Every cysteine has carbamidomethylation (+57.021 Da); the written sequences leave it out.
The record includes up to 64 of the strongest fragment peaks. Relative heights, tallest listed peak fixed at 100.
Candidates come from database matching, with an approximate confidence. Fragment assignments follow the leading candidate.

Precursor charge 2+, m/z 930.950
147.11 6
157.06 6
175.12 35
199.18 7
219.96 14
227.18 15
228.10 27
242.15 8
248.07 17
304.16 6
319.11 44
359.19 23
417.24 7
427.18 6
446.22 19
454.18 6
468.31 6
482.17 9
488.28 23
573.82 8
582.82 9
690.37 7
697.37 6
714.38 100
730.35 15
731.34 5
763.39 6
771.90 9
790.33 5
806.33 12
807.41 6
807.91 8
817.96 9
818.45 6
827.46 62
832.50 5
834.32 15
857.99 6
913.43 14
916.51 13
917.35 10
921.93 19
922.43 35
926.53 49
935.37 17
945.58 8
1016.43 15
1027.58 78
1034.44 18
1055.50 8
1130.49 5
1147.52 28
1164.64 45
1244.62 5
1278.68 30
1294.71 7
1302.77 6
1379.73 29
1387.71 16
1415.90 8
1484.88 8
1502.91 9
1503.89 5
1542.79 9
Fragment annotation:
175.12 → y1+
248.07 → b2+
304.16 → y2+
319.11 → b3+
417.24 → y3+
454.18 → a4+
482.17 → b4+
488.28 → y4+
573.82 → y10-H2O++
582.82 → y10++
690.37 → y12++
714.38 → y6+
763.39 → y13-NH3++
771.90 → y13++
806.33 → a7+
807.41 → y14++
807.91 → y14++ isotope
827.46 → y7+
834.32 → b7+
917.35 → b8-H2O+
921.93 → prec-H2O++
922.43 → prec-NH3++
926.53 → y8+
935.37 → b8+
1016.43 → b9-H2O+
1027.58 → y9+
1034.44 → b9+
1130.49 → b10-NH3+
1147.52 → b10+
1164.64 → y10+
1278.68 → y11+
1379.73 → y12+
1542.79 → y13+
ID: SCAYTNHTVLPEALER
Est. probability: 99%
Calculated mass: 1859.8836 Da; Share of listed intensity explained: 72%; Bond coverage: 13 of 15; From protein: Glycogen phosphorylase (Glyp, Q9XTL9); Protein positions: 372-387; Protein's organism: Drosophila melanogaster; Measured neutral mass: 1859.885 Da; Order taken from the database: S1-C2, P11-E12

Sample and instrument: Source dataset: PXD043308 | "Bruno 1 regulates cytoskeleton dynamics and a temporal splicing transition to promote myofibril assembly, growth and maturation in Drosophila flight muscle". Origin (species): Drosophila melanogaster. The protease used was trypsin. How were the spectra acquired? On Q Exactive HF, using HCD.